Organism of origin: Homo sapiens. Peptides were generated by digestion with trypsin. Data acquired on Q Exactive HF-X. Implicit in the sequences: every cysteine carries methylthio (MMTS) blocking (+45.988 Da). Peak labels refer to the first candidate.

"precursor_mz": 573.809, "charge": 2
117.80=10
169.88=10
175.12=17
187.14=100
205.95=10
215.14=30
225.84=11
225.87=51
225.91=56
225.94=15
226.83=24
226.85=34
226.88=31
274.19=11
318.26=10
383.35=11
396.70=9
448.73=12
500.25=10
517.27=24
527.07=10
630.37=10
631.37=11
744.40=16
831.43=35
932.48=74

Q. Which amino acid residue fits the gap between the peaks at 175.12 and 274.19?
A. The spacing of 99.07 matches valine (V), whose residue mass is 99.07.

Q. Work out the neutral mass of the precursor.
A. Neutral mass: 1145.603 Da; formula: (m/z − 1.00728) × 2.

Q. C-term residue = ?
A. R = arginine.

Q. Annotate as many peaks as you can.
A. y1 = 175.12, y2 = 274.19, y5 = 630.37, y7 = 831.43, y8 = 932.48, b2 = 215.14, b5 = 517.27, b7 = 744.40, y4-NH3 = 500.25, a2 = 187.14

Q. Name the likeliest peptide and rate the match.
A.
- TLTSNLNEVR: confident, 99%